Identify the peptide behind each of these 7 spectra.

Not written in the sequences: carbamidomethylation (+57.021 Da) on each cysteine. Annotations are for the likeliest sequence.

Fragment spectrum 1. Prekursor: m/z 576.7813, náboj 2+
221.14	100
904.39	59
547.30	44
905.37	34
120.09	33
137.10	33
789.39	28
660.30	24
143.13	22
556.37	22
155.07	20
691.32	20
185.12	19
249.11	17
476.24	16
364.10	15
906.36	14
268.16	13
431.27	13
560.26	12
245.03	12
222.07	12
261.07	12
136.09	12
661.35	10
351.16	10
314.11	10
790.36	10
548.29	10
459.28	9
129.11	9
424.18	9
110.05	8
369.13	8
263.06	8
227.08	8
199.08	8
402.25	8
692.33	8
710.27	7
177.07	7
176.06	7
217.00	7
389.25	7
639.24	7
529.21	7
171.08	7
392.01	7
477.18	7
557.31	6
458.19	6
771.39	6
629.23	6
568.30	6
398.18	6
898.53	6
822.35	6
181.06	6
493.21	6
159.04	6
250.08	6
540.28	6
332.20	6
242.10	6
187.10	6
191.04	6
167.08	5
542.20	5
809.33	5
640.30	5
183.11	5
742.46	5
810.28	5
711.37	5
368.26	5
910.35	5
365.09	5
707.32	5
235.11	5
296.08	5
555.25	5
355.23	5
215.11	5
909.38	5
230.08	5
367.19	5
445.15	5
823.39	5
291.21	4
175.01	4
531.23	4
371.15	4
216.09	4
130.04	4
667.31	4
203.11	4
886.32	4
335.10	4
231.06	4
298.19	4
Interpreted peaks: y1 +R[Label:13C(6)15N(4)] at 185.12; y2 +F at 332.20; y3 +G at 389.25; y4 +S at 476.24; y5 +A at 547.30; y6 +I at 660.30; y7 +E at 789.39; y8 +D at 904.39; b2 +TF at 249.11; b3 +D at 364.10; b4 +E at 493.21; y1-H2O at 167.08; y2-H2O at 314.11; y3-H2O at 371.15; y4-H2O at 458.19; y4-NH3 at 459.28; y7-H2O at 771.39; a2 at 221.14; immonium F at 120.09; b3 isotope at 365.09; y4 isotope at 477.18; y5 isotope at 548.29; y6 isotope at 661.35; y7 isotope at 790.36; y8 isotope at 905.37
Candidates:
#1 TFDEIASGFR[Label:13C(6)15N(4)]: high

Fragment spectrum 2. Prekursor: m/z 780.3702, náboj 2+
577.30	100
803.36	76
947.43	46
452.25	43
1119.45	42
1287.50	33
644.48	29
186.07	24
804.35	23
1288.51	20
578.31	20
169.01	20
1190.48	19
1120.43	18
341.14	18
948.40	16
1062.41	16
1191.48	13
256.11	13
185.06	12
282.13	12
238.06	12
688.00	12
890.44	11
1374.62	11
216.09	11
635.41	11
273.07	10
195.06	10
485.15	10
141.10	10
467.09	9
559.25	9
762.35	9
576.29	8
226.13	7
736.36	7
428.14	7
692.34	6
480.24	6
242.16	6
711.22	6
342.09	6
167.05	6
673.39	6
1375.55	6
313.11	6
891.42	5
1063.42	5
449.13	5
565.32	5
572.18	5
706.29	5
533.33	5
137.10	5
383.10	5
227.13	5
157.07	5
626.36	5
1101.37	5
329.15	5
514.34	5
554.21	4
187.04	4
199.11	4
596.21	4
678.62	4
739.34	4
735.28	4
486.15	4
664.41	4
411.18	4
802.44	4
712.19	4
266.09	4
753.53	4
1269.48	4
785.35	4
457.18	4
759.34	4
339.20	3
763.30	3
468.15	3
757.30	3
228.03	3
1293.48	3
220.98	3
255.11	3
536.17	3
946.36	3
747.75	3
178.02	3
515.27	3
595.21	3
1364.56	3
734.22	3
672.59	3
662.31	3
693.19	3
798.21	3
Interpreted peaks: y1 +R[Label:13C(6)15N(4)] at 185.06; y2 +P at 282.13; y3 +T at 383.10; y5 +PP at 577.30; y6 +E at 706.29; y7 +P at 803.36; y8 +S at 890.44; y9 +G at 947.43; y10 +D at 1062.41; y11 +G at 1119.45; y12 +A at 1190.48; y13 +P at 1287.50; y13++ at 644.48; y14 +S at 1374.62; y14++ at 688.00; b2 +GQ at 186.07; b3 +S at 273.07; b9 at 757.30; b15 at 1375.55; y1-H2O at 167.05; y5-H2O at 559.25; y7-H2O at 785.35; y11-H2O at 1101.37; y13-H2O at 1269.48; y13-H2O++ at 635.41; b2-NH3 at 169.01; b3-H2O at 255.11; b3-NH3 at 256.11; b7-H2O at 595.21; b7-NH3 at 596.21; b9-H2O at 739.34; y5 isotope at 578.31; y7 isotope at 804.35; y8 isotope at 891.42; y9 isotope at 948.40; y11 isotope at 1120.43; y12 isotope at 1191.48; y13 isotope at 1288.51
Candidates:
#1 GQSPAGDGSPEPPTPR[Label:13C(6)15N(4)]: high

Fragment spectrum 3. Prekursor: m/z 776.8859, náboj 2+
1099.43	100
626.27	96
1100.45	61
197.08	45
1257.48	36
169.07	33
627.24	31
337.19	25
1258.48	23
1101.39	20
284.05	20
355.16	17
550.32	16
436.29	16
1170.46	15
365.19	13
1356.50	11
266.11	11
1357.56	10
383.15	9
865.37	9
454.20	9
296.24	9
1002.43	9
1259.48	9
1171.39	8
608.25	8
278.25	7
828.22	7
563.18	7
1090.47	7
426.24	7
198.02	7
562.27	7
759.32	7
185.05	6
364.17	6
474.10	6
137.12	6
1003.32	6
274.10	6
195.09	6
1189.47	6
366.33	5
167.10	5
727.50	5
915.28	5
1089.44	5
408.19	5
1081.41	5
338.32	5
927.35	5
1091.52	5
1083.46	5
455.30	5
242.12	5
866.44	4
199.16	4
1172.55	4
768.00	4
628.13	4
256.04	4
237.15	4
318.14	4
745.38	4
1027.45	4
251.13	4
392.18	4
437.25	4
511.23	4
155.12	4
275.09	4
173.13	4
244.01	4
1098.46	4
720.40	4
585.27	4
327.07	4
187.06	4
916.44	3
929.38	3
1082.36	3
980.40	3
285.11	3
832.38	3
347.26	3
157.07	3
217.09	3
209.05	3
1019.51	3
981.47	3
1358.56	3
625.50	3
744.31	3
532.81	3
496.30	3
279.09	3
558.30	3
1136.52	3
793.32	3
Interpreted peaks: y1 +R[Label:13C(6)15N(4)] at 185.05; y2 +G at 242.12; y5 +PWT at 626.27; y8 +SSD at 915.28; y9 +S at 1002.43; y10 +P at 1099.43; y10++ at 550.32; y11 +A at 1170.46; y12 +S at 1257.48; y13 +V at 1356.50; b2 +VP at 197.08; b3 +V at 296.24; b4 +S at 383.15; b5 +A at 454.20; b10 at 927.35; y1-H2O at 167.10; y4-H2O at 511.23; y5-H2O at 608.25; y10-H2O at 1081.41; b4-H2O at 365.19; b5-H2O at 436.29; a2 at 169.07; a4 at 355.16; a5 at 426.24; b5-H2O isotope at 437.25; y5 isotope at 627.24; y8 isotope at 916.44; y9 isotope at 1003.32; y10 isotope at 1100.45; y11 isotope at 1171.39; y12 isotope at 1258.48; y13 isotope at 1357.56
Candidates:
#1 VPVSAPSSSDPWTGR[Label:13C(6)15N(4)]: high

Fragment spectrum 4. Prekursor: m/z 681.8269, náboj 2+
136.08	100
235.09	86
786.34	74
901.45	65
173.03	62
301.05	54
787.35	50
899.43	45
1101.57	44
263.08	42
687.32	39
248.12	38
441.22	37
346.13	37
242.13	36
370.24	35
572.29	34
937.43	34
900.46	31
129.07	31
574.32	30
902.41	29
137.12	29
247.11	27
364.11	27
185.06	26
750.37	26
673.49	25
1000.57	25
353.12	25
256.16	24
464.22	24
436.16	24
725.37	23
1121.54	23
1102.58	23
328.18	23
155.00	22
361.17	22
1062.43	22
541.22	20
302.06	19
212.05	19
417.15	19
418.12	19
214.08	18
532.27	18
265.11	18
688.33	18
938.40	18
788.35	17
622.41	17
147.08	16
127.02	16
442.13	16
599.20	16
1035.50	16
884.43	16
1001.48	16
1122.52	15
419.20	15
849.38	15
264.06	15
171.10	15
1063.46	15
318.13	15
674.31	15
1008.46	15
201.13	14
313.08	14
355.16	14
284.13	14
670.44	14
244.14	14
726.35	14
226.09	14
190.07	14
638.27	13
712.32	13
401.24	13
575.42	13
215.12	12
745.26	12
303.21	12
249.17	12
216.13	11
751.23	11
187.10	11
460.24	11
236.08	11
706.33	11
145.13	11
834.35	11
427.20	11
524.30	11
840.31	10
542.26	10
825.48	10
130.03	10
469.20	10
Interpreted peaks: y2 +TK[Label:13C(6)15N(2)] at 256.16; y3 +N at 370.24; y4 +A at 441.22; y5 +M at 572.29; y6 +D at 687.32; y7 +V at 786.34; y8 +I at 899.43; y9 +Y at 1062.43; b2 +GD at 173.03; b3 +Q at 301.05; b4 +Y at 464.22; y3-NH3 at 353.12; b3-NH3 at 284.13; a2 at 145.13; a4 at 436.16; b2-H2O or y1 at 155.00; immonium Y at 136.08; y6 isotope at 688.33; y8 isotope at 900.46; y9 isotope at 1063.46
Candidates:
#1 GDQYIVDMANTK[Label:13C(6)15N(2)]: high

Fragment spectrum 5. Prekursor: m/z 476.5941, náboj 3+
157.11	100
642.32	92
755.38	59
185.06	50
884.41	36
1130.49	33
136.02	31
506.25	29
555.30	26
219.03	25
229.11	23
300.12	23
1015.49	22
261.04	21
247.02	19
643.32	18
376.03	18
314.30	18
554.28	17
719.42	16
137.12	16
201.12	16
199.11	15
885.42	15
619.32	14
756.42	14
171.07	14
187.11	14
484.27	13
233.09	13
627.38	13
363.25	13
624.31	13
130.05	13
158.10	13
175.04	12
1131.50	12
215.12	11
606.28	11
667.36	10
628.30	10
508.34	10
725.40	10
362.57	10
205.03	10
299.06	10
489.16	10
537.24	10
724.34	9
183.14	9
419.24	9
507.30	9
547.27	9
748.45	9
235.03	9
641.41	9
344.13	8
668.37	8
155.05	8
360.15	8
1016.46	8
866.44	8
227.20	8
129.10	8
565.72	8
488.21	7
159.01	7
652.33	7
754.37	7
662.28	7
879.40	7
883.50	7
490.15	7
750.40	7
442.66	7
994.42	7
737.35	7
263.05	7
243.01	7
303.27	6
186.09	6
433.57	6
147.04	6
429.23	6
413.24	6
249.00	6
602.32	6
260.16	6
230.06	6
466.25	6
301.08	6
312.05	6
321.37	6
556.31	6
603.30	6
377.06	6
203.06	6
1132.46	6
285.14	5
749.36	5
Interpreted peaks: y1 +K[Label:13C(6)15N(2)] at 155.05; y3 +YR[Label:13C(6)15N(4)] at 484.27; y4 +A at 555.30; y5 +S at 642.32; y6 +I at 755.38; y7 +E at 884.41; y7++ at 442.66; y8 +M at 1015.49; y8++ at 508.34; y9 +D at 1130.49; y9++ at 565.72; b2 +LA at 185.06; b4 +LD at 413.24; b10++ at 554.28; y3-H2O at 466.25; y4-H2O at 537.24; y5-H2O at 624.31; y6-H2O at 737.35; y7-H2O at 866.44; a2 at 157.11; immonium Y at 136.02; y4 isotope at 556.31; y5 isotope at 643.32; y6 isotope at 756.42; y7 isotope at 885.42; y8 isotope at 1016.46; y9 isotope at 1131.50
Candidates:
#1 LALDMEISAYR[Label:13C(6)15N(4)]K[Label:13C(6)15N(2)]: high

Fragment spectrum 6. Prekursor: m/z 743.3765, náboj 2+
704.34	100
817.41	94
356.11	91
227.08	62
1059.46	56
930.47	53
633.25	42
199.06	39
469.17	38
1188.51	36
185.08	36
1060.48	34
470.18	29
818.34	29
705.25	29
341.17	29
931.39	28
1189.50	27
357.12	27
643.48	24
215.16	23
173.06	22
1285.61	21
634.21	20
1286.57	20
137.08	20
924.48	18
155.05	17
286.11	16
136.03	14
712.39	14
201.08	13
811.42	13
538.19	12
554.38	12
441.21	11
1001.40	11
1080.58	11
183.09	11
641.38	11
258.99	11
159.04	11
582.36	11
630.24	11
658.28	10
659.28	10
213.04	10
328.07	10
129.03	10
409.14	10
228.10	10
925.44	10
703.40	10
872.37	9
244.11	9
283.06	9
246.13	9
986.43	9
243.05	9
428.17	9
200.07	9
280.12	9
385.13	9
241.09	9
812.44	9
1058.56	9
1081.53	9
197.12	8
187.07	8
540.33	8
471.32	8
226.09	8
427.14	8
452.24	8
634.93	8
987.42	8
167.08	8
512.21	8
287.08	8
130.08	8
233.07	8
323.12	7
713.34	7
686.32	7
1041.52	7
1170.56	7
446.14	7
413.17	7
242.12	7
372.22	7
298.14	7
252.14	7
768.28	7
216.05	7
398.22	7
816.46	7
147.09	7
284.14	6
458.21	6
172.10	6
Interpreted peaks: y1 +R[Label:13C(6)15N(4)] at 185.08; y2 +V at 284.14; y3 +G at 341.17; y4 +E at 470.18; y5 +Y at 633.25; y6 +A at 704.34; y7 +L at 817.41; y8 +L at 930.47; y9 +E at 1059.46; y10 +E at 1188.51; y11 +P at 1285.61; y11++ at 643.48; b2 +EA at 201.08; b3 +P at 298.14; b4 +E at 427.14; y1-H2O at 167.08; y3-H2O at 323.12; y4-H2O at 452.24; y6-H2O at 686.32; y9-H2O at 1041.52; y10-H2O at 1170.56; b2-H2O at 183.09; b3-H2O at 280.12; b4-H2O at 409.14; b5-H2O at 538.19; a2 at 173.06; immonium Y at 136.03; y4 isotope at 471.32; y5 isotope at 634.21; y6 isotope at 705.25; y7 isotope at 818.34; y8 isotope at 931.39; y9 isotope at 1060.48; y10 isotope at 1189.50; y11 isotope at 1286.57
Candidates:
#1 EAPEELLAYEGVR[Label:13C(6)15N(4)]: high

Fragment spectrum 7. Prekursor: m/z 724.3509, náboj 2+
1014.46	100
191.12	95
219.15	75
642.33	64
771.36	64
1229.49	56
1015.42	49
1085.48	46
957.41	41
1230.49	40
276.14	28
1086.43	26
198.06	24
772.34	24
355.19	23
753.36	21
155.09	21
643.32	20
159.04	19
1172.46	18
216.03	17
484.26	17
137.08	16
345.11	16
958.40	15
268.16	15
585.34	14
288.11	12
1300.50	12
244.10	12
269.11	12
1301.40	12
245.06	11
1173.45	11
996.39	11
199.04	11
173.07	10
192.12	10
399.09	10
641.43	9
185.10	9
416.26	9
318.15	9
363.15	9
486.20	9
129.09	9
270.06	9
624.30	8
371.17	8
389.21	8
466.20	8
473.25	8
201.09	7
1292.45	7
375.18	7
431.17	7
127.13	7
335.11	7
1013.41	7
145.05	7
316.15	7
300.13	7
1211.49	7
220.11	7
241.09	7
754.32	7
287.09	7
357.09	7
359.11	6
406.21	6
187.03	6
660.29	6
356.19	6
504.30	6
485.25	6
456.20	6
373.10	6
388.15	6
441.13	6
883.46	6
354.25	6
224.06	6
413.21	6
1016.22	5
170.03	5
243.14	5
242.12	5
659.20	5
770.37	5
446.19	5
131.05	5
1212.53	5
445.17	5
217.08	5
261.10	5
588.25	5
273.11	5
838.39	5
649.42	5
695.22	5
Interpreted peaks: y1 +K[Label:13C(6)15N(2)] at 155.09; y2 +L at 268.16; y3 +S at 355.19; y4 +E at 484.26; y5 +T at 585.34; y6 +G at 642.33; y7 +E at 771.36; y8 +W at 957.41; y9 +G at 1014.46; y10 +A at 1085.48; y11 +S at 1172.46; y12 +G at 1229.49; y13 +A at 1300.50; b2 +FA at 219.15; b3 +G at 276.14; b4 +S at 363.15; y1-H2O at 137.08; y4-H2O at 466.20; y6-H2O at 624.30; y7-H2O at 753.36; y12-H2O at 1211.49; b2-H2O at 201.09; b4-H2O at 345.11; b5-H2O at 416.26; b6-H2O at 473.25; b7-H2O at 659.20; a2 at 191.12; a4 at 335.11; a5 at 406.21; immonium W at 159.04; y3 isotope at 356.19; y4 isotope at 485.25; y6 isotope at 643.32; y7 isotope at 772.34; y8 isotope at 958.40; y9 isotope at 1015.42; y10 isotope at 1086.43; y11 isotope at 1173.45; y12 isotope at 1230.49; y13 isotope at 1301.40
Candidates:
#1 FAGSAGWEGTESLK[Label:13C(6)15N(2)]: high

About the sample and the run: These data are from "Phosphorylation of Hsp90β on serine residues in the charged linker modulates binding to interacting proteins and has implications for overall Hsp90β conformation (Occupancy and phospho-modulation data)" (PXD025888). Sample: Homo sapiens. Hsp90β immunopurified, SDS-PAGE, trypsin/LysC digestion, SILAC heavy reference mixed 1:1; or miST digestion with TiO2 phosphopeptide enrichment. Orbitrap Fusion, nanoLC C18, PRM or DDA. Instrument: Orbitrap Fusion. Fragment tolerance: 0.5 m/z.